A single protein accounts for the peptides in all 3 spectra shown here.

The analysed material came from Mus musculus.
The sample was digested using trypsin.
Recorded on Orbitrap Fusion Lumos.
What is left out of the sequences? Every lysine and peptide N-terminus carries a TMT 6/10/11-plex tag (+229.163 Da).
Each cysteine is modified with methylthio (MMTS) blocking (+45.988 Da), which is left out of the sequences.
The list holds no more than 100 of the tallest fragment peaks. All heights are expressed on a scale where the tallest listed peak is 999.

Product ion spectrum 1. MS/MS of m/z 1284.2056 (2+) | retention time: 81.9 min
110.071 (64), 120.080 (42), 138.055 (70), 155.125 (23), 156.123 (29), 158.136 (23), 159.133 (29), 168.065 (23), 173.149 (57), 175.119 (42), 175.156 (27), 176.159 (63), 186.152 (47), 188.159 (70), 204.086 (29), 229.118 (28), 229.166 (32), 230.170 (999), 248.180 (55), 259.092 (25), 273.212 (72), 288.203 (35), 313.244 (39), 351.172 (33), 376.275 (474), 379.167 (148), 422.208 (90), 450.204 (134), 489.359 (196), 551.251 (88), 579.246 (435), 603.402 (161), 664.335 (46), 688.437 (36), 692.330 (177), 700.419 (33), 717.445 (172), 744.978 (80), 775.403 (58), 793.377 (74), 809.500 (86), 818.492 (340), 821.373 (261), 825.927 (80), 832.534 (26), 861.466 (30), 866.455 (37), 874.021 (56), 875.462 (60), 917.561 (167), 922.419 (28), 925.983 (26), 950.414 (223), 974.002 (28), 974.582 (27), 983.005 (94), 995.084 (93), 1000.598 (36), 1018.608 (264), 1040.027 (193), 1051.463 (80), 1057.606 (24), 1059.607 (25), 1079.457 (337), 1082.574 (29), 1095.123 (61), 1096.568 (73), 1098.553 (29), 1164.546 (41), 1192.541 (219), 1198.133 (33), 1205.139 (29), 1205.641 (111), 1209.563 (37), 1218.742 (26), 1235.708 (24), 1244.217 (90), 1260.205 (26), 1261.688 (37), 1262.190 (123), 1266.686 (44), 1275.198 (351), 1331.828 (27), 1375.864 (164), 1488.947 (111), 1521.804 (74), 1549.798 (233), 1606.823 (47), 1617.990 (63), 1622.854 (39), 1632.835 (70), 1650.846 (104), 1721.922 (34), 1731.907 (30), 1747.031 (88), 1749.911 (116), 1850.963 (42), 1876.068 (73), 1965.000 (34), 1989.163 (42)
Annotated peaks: y1 376.275, y2 489.359, y3 603.402, y4 717.445, y5 818.492, y6 917.561, y7 1018.608, y8 1375.864, y8++ 688.437, y9 1488.947, y9++ 744.978, y10 1617.990, y10++ 809.500, y11 1747.031, y11++ 874.021, y12 1876.068, y13 1989.163, y13++ 995.084, y14++ 1059.607, y15++ 1095.123, b1 379.167, b2 450.204, b3 579.246, b4 692.330, b5 821.373, b6 950.414, b7 1079.457, b8 1192.541, b9 1549.798, b9++ 775.403, b10 1650.846, b10++ 825.927, b11 1749.911, b11++ 875.462, b12 1850.963, b12++ 925.983, b13 1965.000, b13++ 983.005, b14++ 1040.027, b15++ 1096.568, y4-NH3 700.419, y7-H2O 1000.598, b10-H2O 1632.835, b11-H2O 1731.907, b11-H2O++ 866.455, b13-H2O++ 974.002, a1 351.172, a2 422.208, a3 551.251, a4 664.335, a5 793.377, a6 922.419, a7 1051.463, a8 1164.546, a9 1521.804, a10 1622.854, a11 1721.922, precursor-H2O++ 1275.198, internal-EE 259.092, cleaved tag 230.170
Call: CAELEEELKTVTNNLK (prob. 0.99)

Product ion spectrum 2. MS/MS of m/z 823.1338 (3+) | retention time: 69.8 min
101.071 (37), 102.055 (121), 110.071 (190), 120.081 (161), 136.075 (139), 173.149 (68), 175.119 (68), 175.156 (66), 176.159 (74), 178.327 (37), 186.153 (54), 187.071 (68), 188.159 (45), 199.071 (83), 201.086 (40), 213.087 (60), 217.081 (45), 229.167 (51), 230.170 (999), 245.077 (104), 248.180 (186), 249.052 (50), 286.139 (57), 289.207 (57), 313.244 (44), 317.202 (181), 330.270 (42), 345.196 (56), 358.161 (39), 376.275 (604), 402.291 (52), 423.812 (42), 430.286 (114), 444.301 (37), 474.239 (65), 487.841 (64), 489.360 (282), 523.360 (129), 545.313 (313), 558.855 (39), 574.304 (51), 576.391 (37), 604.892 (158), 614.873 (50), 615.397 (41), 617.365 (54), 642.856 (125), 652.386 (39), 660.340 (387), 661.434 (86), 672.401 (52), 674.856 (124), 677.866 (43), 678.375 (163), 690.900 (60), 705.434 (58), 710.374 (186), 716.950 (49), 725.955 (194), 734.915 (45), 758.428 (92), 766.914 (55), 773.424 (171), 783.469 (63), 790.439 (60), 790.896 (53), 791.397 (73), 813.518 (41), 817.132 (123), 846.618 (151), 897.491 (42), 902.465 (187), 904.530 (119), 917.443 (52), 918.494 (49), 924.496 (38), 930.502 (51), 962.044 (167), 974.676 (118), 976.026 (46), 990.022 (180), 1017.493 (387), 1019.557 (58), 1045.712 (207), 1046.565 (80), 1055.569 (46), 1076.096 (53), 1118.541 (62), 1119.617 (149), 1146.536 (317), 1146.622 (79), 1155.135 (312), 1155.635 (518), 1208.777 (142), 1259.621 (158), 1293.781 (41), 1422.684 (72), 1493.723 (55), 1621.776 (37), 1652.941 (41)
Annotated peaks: y1 376.275, y2 489.360, y3 846.618, y3++ 423.812, y4 974.676, y4++ 487.841, y5 1045.712, y5++ 523.360, y6 1208.777, y6++ 604.892, y7++ 661.434, y8++ 725.955, y9++ 783.469, y11++ 904.530, y12++ 962.044, y13++ 1019.557, y14++ 1076.096, b1 317.202, b2 430.286, b3 545.313, b4 660.340, b5 773.424, b6 902.465, b7 1017.493, b8 1146.536, b9 1259.621, b10 1422.684, b11 1493.723, b12 1621.776, b13++ 990.022, b14++ 1046.565, y8-H2O++ 716.950, a1 289.207, a2 402.291, a8 1118.541, precursor-H2O+++ 817.132, internal-ED-CO 217.081, internal-ED 245.077, internal-DLE 358.161, imm Q 101.071, imm E 102.055, imm Y 136.075, cleaved tag 230.170
Call: SIDDLEDELYAQKLK (prob. 0.99)

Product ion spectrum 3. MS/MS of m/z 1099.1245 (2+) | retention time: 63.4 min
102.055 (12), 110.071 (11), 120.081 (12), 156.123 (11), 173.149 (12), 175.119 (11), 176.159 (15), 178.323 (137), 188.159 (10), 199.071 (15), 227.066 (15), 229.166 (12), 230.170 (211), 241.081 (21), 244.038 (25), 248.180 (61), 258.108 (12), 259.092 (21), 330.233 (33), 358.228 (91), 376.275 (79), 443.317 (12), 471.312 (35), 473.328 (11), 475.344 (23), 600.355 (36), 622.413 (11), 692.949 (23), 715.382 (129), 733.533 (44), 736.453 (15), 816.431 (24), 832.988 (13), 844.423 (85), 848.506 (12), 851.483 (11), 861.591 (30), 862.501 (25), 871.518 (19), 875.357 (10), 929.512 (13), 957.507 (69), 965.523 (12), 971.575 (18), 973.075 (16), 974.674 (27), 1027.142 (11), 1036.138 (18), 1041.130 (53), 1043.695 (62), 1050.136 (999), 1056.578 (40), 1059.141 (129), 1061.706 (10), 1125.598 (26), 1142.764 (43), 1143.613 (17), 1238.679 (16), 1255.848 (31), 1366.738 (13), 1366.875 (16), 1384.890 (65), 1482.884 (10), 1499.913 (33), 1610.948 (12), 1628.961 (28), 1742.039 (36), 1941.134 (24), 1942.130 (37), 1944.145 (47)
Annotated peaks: y1 376.275, y2 733.533, y3 861.591, y4 974.674, b1 358.228, b2 471.312, b3 600.355, b4 715.382, b5 844.423, b6 957.507, b7 1056.578, y5-H3PO4 1043.695, y6-H3PO4 1142.764, y7-H3PO4 1255.848, y8-H3PO4 1384.890, y8-H3PO4++ 692.949, y9-H3PO4 1499.913, y10-H3PO4 1628.961, y11-H3PO4 1742.039, y11-H3PO4++ 871.518, b8-H3PO4 1125.598, b9-H3PO4 1238.679, b10-H3PO4 1366.738, b11-H3PO4++ 862.501, a1 330.233, a2 443.317, a5 816.431, a6 929.512, precursor-H3PO4++ 1050.136, imm E 102.055, cleaved tag 230.170
Call: QLEDELVS[+79.9663]LQKK (prob. 0.99)

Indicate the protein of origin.
Tropomyosin alpha-1 chain (Tpm1, P58771).

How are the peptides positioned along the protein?
QLEDELVSLQKK (38-49), CAELEEELKTVTNNLK (190-205), SIDDLEDELYAQKLK (252-266).

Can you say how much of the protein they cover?
43 of 284 amino acid residues (15%).